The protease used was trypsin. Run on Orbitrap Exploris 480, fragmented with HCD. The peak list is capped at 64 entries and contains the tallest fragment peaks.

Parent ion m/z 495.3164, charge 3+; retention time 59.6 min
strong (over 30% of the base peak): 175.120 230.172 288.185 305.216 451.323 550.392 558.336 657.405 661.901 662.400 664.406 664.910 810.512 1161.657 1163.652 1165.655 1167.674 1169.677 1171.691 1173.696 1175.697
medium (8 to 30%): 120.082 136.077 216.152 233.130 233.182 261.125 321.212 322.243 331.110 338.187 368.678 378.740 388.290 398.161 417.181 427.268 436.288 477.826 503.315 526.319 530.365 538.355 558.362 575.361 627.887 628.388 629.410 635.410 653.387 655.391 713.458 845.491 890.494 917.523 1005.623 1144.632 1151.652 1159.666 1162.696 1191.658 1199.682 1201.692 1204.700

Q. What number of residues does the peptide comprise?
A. Residues: 7.

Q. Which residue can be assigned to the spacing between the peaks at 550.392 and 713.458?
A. Between the peaks lies a gap of 163.066, matching tyrosine (Y), for which the residue mass is 163.063.

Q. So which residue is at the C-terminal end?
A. It is lysine (K).

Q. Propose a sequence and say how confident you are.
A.
- [TMTpro]-NRVPYVK[TMTpro]: 0.99

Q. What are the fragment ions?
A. 136.077 -> Y immonium; 288.185 -> b2^2+; 305.216 -> tag ion; 451.323 -> y1; 550.392 -> y2; 558.336 -> b2-NH3; 575.361 -> b2; 657.405 -> b3-NH3; 713.458 -> y3; 810.512 -> y4; 917.523 -> b5-NH3

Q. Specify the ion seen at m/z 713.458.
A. The signal at m/z 713.458 is annotated y3: the last 3 residues (YVK), charge 1+.

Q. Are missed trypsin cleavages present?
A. 1, on the C-terminal side of R2.

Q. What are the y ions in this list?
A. y1, y2, y3 and y4.